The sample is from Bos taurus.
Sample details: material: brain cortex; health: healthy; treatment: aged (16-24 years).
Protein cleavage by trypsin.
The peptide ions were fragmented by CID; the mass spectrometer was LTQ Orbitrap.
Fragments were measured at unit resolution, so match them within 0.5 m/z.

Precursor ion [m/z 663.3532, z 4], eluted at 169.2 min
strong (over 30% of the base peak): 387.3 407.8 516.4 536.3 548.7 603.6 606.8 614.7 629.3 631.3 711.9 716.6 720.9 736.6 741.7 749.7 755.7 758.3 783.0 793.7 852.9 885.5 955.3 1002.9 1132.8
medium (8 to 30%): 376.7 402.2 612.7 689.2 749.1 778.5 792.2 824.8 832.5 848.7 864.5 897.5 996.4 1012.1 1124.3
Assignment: AHITLGC[+57.0215]AGDVEAVQTGIDLLEIVR, probability 99%
Elemental formula: C114H192N32O38S
Calculated mass: 2649.3796 Da
Error: +1.5 ppm
Share of listed intensity explained: 31%
Order not fixed by the main ion series: A1-L5, G6-G9, A13-I18, I23-R25
Fragment matches: 629.3 [y5], 516.4 [y4], 387.3 [y3], 885.5 [y16²⁺], 955.3 [b19²⁺], 536.3 [b5], 1132.8 [b22²⁺], 612.7 [b12²⁺], 778.5 [y14²⁺], 996.4 [b10], 897.5 [b18²⁺]